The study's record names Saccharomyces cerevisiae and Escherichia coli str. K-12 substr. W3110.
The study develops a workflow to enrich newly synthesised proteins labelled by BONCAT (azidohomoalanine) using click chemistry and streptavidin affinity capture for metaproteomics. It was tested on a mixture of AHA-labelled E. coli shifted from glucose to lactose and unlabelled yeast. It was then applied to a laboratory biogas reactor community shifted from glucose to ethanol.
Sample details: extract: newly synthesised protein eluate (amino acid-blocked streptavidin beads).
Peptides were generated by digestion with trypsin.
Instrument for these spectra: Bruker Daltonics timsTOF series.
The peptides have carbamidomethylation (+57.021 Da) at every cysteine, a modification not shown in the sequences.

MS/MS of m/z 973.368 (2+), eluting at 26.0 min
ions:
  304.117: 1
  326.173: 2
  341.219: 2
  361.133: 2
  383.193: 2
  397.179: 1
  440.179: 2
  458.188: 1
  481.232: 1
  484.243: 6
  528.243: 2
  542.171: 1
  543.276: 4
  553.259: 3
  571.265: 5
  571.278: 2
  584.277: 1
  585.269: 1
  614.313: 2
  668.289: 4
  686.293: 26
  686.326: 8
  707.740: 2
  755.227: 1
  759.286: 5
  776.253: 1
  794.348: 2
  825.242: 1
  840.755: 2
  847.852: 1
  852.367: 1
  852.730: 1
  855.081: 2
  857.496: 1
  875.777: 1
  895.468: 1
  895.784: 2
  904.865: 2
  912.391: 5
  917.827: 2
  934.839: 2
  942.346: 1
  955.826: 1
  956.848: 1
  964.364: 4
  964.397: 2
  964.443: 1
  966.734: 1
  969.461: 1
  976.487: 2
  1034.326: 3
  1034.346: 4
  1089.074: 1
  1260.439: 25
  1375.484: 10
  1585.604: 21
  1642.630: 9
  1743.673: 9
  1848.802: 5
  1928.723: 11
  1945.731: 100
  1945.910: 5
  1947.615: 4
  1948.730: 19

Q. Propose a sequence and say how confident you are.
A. SDTGPLDPECDCYTCR (firm, 99%)

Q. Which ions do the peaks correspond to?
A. {"y5": 759.286, "y7": 1034.346, "y9": 1260.439, "y10": 1375.484, "y12": 1585.604, "y13": 1642.630, "y14": 1743.673, "b3": 304.117, "b4": 361.133, "b5": 458.188, "b6": 571.278, "b7": 686.293, "b9": 912.391, "b5-18": 440.179, "b6-18": 553.259, "b7-18": 668.289, "a6": 543.276, "prec-18^2+": 964.364, "prec": 1945.731, "int PLD": 326.173, "int GPLD": 383.193}

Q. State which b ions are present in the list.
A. b3, b4, b5, b6, b7 and b9.

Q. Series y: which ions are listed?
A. y5, y7, y9, y10, y12, y13 and y14.

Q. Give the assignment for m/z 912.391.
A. The peak at m/z 912.391 is assigned to b9, which represents the first 9 residues (SDTGPLDPE), charge 1+.